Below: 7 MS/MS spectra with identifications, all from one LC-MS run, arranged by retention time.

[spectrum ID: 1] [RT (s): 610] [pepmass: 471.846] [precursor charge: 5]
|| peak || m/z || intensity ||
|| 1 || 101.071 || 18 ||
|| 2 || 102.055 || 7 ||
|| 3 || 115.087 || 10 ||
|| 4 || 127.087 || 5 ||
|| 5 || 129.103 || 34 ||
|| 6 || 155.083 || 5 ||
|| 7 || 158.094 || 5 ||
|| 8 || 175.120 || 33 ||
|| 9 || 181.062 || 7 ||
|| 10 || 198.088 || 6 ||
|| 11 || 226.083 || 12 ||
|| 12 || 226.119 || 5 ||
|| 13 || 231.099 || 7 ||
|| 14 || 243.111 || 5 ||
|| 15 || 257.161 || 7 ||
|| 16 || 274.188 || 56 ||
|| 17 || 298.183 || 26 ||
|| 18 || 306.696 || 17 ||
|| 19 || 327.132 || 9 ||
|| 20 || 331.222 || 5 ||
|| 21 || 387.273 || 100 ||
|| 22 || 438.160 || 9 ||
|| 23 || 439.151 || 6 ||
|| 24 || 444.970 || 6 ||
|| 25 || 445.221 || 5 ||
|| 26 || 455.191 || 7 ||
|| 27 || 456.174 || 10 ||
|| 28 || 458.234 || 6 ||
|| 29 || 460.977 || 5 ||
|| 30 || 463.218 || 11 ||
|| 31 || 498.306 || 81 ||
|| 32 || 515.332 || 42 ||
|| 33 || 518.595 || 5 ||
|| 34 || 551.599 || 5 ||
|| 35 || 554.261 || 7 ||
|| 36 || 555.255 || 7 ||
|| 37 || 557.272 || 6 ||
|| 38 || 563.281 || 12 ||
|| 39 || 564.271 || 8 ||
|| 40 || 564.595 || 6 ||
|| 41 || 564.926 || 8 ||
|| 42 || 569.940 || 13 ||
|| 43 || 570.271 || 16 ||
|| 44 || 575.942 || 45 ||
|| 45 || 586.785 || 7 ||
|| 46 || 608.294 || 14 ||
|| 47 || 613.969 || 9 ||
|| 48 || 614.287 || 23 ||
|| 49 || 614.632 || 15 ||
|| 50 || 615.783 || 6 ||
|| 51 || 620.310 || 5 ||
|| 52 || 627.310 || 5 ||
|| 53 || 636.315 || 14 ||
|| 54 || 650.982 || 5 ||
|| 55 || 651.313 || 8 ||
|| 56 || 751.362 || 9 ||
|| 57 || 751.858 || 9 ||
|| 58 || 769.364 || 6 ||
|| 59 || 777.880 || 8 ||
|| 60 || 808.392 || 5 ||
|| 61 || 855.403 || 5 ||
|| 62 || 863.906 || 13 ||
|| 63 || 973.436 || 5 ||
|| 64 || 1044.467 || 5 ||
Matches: {"QNTEVKAGDNKKEEDGPQIVR": "90%"}
Modifications: none; Intensity explained: 55%; Protein: Ribosome hibernation promoting factor (hpf, A0A1M6BYM2); Stretches of unproven order: Q1-N2, T3-G16
Labelled peaks:
387.273 → y3
498.306 → y4-NH3
274.188 → y2
515.332 → y4
175.120 → y1
298.183 → y5-NH3^2+
101.071 → a1
306.696 → y5^2+
863.906 → b16-NH3^2+
226.083 → b2-NH3
456.174 → b4-NH3
327.132 → b3-NH3
777.880 → b14-NH3^2+
455.191 → b4-H2O
257.161 → y2-NH3
231.099 → internal TE
554.261 → b5-H2O
102.055 → E immonium
226.119 → internal PQ
155.083 → internal GP
243.111 → b2
158.094 → y1-NH3
127.087 → internal GP-CO

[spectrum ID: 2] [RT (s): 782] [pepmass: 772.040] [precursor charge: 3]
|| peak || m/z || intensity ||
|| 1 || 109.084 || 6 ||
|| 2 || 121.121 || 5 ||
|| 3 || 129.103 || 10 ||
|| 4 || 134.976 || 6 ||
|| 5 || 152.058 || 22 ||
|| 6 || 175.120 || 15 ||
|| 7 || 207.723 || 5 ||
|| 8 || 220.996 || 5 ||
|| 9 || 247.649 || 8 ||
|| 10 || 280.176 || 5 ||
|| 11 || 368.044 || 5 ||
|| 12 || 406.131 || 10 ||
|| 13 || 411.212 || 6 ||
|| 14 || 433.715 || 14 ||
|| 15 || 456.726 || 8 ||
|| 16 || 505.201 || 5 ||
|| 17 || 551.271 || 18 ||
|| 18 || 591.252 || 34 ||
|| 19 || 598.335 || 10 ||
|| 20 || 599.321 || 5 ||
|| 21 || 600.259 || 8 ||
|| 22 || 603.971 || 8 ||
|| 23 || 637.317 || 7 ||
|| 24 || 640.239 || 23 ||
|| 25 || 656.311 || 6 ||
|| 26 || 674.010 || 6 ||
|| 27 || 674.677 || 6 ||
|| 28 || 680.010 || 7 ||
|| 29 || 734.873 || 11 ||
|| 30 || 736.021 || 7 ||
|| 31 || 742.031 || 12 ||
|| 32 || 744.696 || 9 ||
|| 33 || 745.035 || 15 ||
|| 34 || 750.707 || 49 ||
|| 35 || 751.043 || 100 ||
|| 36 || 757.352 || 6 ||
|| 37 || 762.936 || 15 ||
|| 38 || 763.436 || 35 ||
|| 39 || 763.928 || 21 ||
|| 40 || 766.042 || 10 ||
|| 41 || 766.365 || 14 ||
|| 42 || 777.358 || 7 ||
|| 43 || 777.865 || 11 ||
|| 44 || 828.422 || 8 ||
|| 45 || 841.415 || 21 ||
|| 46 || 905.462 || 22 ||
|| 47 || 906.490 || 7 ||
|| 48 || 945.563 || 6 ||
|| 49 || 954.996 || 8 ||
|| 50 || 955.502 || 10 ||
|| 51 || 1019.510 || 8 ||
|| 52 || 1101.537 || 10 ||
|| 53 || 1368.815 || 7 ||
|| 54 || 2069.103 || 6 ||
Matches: {"M[+15.9949]EEVKKEIAATSDEQDYRR": "99%"}
Modifications: oxidation on M1; Intensity explained: 45%; Protein: DUF1640 domain-containing protein (GFC01_01410, A0A6N7IMW1); Stretches of unproven order: M1-E2, E7-I8, A9-D13, E14-D16, Y17-R18
Labelled peaks:
751.043 → parent-CH4SO^3+ isotope
750.707 → parent-CH4SO^3+
905.462 → y15^2+
841.415 → y14^2+
175.120 → y1
433.715 → y6^2+
766.365 → parent-NH3^3+
777.865 → y13^2+ isotope
766.042 → parent-H2O^3+
955.502 → y16^2+ isotope
406.131 → b3
1019.510 → y17^2+
954.996 → y16^2+
247.649 → y3^2+
777.358 → y13^2+
656.311 → y11^2+
505.201 → b4

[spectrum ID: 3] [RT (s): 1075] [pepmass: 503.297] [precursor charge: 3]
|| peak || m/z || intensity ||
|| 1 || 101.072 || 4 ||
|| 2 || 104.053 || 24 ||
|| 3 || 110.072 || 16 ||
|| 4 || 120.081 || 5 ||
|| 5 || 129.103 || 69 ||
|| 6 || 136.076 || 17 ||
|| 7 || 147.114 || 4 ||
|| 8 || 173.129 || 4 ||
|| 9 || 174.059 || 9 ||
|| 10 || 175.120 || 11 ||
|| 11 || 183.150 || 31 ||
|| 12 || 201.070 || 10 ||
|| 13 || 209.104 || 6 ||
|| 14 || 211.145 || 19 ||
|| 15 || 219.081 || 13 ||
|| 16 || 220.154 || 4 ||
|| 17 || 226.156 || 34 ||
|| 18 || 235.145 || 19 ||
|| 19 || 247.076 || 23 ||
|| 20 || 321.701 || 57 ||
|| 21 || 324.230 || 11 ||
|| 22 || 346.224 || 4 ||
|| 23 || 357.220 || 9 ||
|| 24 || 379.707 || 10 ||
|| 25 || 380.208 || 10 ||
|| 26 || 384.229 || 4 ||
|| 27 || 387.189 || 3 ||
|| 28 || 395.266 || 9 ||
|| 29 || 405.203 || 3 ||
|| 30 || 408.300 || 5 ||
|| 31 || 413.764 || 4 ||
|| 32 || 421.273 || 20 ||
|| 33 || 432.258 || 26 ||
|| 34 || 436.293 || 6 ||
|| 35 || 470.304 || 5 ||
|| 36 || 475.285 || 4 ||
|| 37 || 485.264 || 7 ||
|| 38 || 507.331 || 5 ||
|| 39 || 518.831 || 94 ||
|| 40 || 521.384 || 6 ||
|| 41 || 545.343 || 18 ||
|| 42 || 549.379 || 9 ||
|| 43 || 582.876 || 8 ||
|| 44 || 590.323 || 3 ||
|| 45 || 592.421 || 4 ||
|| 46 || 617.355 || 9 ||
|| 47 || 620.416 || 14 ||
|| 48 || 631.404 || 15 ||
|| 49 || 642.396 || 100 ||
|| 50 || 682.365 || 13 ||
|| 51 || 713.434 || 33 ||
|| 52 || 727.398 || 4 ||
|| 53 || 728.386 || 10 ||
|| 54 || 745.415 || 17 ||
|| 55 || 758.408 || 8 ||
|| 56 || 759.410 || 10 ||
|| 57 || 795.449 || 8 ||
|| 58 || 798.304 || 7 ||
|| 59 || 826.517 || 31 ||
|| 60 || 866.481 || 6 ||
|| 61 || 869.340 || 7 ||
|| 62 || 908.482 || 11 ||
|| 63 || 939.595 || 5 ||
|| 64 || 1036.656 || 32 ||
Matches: {"MDPKPILAPIKER": "99%"}
Modifications: none; Intensity explained: 69%; Protein: Flagellar M-ring protein (SAMN02745219_01587, A0A1M6FXM6); Stretches of unproven order: M1-D2, K11-E12
Labelled peaks:
642.396 → y5
518.831 → y9^2+
321.701 → y5^2+
226.156 → internal PK
713.434 → y6
1036.656 → y9
183.150 → internal PI-CO
826.517 → y7
432.258 → y3
104.053 → M immonium
247.076 → b2
421.273 → y11^3+
211.145 → internal PI
545.343 → y4
631.404 → y11^2+
620.416 → internal PKPILA
219.081 → a2
682.365 → b6
175.120 → y1
324.230 → internal PIL
357.220 → y6^2+
395.266 → internal PILA
549.379 → internal PKPIL
582.876 → y10^2+
795.449 → b7
866.481 → b8
436.293 → internal PKPI
939.595 → y8
470.304 → y8^2+
413.764 → y7^2+

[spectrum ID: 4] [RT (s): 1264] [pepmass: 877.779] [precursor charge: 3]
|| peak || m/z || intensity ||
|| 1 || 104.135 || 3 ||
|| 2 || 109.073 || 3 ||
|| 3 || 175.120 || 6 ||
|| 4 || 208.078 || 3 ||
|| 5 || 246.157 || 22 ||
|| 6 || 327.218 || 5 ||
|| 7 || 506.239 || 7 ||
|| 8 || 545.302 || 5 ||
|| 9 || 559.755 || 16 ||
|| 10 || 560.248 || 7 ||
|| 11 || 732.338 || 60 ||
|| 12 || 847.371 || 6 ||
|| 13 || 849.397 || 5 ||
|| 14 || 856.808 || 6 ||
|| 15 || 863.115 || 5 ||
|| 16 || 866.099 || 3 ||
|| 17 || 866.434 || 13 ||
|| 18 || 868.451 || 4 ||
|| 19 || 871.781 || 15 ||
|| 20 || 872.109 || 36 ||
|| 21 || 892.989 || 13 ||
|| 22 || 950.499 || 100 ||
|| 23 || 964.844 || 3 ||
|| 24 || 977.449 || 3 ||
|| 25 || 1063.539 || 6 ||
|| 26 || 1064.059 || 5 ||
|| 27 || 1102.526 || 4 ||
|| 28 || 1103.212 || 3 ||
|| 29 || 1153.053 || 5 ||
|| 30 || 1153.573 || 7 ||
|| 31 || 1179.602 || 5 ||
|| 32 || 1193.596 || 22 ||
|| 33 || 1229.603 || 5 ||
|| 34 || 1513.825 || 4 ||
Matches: {"GLRTKVNALIGTSSDRDDPEMEAR": "90%"}
Modifications: none; Intensity explained: 79%; Stretches of unproven order: G1-R3, K5-D15, R16-D17, P19-E20, M21-E22
Labelled peaks:
950.499 → b18^2+
732.338 → y6
872.109 → parent-NH3^3+
1193.596 → b22^2+
246.157 → y2
559.755 → y9^2+
871.781 → parent-H2O^3+
892.989 → b17^2+
506.239 → y4
1063.539 → b20^2+
847.371 → y7
175.120 → y1
327.218 → b3
1153.053 → y21^2+
1513.825 → b15
1102.526 → y20^2+

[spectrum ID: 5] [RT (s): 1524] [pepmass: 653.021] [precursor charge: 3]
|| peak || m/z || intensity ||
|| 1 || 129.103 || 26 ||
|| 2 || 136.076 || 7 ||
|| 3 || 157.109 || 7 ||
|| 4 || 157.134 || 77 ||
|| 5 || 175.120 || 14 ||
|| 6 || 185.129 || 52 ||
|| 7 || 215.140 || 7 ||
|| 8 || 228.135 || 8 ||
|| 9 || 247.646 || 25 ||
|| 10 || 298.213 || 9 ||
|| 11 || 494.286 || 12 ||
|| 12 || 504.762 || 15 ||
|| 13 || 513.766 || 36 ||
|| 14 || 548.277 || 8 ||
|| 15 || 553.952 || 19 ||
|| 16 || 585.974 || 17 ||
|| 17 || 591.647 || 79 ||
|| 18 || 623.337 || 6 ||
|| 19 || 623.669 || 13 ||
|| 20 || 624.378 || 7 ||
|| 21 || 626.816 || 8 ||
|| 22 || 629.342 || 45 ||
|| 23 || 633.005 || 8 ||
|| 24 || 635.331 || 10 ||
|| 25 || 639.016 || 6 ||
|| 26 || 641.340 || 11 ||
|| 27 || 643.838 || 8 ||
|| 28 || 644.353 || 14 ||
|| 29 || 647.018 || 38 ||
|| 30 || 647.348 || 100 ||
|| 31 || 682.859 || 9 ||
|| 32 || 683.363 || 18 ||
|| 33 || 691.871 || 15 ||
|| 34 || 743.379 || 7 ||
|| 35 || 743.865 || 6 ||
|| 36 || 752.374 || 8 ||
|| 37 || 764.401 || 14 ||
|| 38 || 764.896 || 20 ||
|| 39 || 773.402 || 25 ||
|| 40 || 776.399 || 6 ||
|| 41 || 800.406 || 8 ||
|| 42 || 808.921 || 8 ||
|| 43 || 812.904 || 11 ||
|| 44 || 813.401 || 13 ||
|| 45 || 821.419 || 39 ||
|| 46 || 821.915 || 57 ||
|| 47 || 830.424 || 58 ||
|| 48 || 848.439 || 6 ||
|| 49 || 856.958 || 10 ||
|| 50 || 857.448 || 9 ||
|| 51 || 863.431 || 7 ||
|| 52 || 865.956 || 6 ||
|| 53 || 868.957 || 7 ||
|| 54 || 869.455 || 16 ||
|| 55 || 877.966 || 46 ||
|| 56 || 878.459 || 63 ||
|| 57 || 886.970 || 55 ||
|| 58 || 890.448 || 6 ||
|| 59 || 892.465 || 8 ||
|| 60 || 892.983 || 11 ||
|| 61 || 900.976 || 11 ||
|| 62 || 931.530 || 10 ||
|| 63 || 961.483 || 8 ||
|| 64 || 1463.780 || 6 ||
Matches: {"ALLNYLKDRNFDRYR": "99%"}
Modifications: none; Intensity explained: 77%; Protein: Small ribosomal subunit protein uS15 (rpsO, A0A1M6B5L7); Stretches of unproven order: K7-D8, R9-D12, R13-Y14
Labelled peaks:
647.348 → parent-NH3^3+
591.647 → y13^3+
157.134 → a2
878.459 → y13-NH3^2+
830.424 → y12^2+
821.915 → y12-NH3^2+
886.970 → y13^2+
185.129 → b2
877.966 → y13-H2O^2+
629.342 → y14^3+
821.419 → y12-H2O^2+
647.018 → parent-H2O^3+
513.766 → y7^2+
247.646 → y3^2+
773.402 → y11^2+
764.896 → y11-NH3^2+
553.952 → y12^3+
683.363 → y10-NH3^2+
504.762 → y7-H2O^2+
691.871 → y10^2+
175.120 → y1
764.401 → y11-H2O^2+
494.286 → y3
635.331 → y9^2+
931.530 → b8
682.859 → y10-H2O^2+
298.213 → b3
626.816 → y9-NH3^2+
228.135 → internal LN
136.076 → Y immonium
157.109 → y1-H2O
1463.780 → b12

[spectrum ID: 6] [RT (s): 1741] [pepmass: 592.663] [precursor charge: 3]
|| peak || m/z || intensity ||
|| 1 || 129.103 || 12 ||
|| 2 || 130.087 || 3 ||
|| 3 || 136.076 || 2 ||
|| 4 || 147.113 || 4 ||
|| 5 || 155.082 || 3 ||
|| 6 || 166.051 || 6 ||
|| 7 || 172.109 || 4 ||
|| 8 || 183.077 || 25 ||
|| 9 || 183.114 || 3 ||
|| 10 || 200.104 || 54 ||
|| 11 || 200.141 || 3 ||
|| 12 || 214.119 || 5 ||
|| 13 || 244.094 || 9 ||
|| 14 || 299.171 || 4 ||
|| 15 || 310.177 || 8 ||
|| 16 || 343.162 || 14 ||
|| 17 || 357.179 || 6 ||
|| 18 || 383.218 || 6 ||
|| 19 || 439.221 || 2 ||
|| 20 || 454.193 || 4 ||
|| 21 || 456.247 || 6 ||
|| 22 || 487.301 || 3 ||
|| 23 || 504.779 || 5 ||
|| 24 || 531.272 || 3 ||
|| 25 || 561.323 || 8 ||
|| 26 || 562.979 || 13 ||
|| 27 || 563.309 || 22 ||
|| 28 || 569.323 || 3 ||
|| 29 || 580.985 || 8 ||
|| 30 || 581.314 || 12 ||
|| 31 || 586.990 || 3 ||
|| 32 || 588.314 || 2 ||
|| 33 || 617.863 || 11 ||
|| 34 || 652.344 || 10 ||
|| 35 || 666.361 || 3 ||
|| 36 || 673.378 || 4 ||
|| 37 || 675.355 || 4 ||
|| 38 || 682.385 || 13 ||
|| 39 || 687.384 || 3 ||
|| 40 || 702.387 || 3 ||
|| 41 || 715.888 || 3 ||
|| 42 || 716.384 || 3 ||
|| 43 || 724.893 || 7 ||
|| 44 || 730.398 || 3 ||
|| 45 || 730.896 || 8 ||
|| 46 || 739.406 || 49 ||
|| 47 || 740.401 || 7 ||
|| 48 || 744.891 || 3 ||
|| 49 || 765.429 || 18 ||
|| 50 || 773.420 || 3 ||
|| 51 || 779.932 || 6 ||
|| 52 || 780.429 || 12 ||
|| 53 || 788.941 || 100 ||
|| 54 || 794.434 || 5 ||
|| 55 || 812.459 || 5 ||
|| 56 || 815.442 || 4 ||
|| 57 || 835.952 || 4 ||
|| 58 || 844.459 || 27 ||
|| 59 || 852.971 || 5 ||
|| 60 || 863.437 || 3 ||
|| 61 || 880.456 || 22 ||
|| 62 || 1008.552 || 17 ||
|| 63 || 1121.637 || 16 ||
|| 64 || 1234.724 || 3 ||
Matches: {"AQVNEILKDIGREYK": "99%"}
Modifications: none; Intensity explained: 80%; Protein: Heterodisulfide reductase subunit B (SAMN02745219_00973, A0A1M6DMQ0); Stretches of unproven order: G11-R12
Labelled peaks:
788.941 → y13^2+
200.104 → b2
739.406 → y12^2+
844.459 → y14-NH3^2+
183.077 → b2-NH3
880.456 → y7
765.429 → y6
1008.552 → y8
1121.637 → y9
343.162 → internal VNE
682.385 → y11^2+
780.429 → y13-NH3^2+
129.103 → y1-H2O
617.863 → y10^2+
652.344 → y5
244.094 → internal NE
730.896 → y12-NH3^2+
310.177 → y2
561.323 → y9^2+
724.893 → b13-H2O^2+
383.218 → y6^2+
456.247 → internal VNEI
779.932 → y13-H2O^2+
357.179 → internal NEI
504.779 → y8^2+
852.971 → y14^2+
214.119 → internal VN
299.171 → b3
815.442 → b14^2+
673.378 → y11-H2O^2+
147.113 → y1
172.109 → a2
1234.724 → y10
586.990 → parent-NH3^3+
730.398 → y12-H2O^2+
130.087 → y1-NH3
863.437 → y7-NH3
136.076 → Y immonium
439.221 → y3

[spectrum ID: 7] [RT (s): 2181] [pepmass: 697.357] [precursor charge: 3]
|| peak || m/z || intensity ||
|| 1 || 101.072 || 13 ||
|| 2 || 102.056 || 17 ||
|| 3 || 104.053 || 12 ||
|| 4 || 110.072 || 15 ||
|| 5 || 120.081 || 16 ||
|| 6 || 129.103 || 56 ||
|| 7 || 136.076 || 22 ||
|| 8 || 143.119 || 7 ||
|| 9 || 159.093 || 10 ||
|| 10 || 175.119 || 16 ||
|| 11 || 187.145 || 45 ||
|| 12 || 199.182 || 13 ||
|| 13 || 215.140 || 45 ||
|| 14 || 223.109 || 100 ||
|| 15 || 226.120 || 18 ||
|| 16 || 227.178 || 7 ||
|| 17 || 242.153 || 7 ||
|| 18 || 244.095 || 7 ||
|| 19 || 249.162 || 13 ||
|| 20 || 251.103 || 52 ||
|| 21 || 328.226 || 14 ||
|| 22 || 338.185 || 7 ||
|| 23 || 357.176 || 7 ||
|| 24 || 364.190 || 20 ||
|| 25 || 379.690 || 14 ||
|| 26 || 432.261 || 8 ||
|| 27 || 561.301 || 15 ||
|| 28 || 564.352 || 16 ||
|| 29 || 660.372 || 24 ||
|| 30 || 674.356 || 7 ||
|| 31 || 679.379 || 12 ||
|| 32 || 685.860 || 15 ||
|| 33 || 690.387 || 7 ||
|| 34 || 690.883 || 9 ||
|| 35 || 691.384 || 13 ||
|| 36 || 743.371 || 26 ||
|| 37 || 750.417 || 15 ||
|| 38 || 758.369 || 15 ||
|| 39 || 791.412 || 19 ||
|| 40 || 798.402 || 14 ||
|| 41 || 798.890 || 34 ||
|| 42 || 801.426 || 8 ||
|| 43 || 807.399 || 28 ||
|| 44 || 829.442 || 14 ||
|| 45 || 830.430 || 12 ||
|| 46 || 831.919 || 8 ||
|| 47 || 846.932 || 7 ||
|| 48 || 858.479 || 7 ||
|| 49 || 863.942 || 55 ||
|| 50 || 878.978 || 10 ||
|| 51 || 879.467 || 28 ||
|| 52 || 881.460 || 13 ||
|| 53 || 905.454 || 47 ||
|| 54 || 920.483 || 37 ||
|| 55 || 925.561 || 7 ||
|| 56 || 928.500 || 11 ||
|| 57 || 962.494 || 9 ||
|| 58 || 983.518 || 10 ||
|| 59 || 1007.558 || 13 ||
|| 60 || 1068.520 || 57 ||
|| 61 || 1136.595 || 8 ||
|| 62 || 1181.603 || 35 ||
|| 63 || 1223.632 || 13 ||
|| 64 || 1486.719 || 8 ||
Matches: {"SYILQDFSEKEADIIYR": "99%"}
Modifications: none; Intensity explained: 49%; Protein: Transposase (GFC01_13590, A0A6N7IUT4); Stretches of unproven order: S1-Y2
Labelled peaks:
223.109 → a2
863.942 → y14^2+
251.103 → b2
920.483 → y15^2+
798.890 → y13-NH3^2+
807.399 → y13^2+
879.467 → y7
743.371 → y12^2+
136.076 → Y immonium
364.190 → b3
102.056 → E immonium
175.119 → y1
120.081 → F immonium
564.352 → y4
750.417 → y6
685.860 → y11^2+
798.402 → y13-H2O^2+
199.182 → internal IL-CO
1007.558 → y8
101.072 → Q immonium
1223.632 → y10
679.379 → y5
1136.595 → y9
242.153 → internal LQ
227.178 → internal IL
338.185 → y2
244.095 → internal QD

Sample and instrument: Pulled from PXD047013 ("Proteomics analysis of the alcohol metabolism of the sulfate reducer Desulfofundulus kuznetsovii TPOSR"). Origin (species): Desulfofundulus sp. TPOSR. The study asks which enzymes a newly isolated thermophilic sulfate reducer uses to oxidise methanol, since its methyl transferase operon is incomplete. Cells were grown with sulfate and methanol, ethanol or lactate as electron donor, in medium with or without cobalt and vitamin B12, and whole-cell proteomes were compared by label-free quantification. Cell pellets sonicated in Tris-HCl, reduced (DTT), denatured (urea), alkylated (acrylamide), protein aggregation capture on magnetic beads, trypsin digestion, C8 cleanup; nanoLC C18 50 min gradient, Orbitrap Exploris 480 MS/MS, label-free quantification. Sample details: strain: TPOSR (DSM 110707); genome: GCF_011393055.1; material: cells; treatment: lactate (20 mM) as electron donor; time: mid-exponential phase. Enzyme used for proteolysis: trypsin. Fragmentation: HCD; instrument: Orbitrap Exploris 480.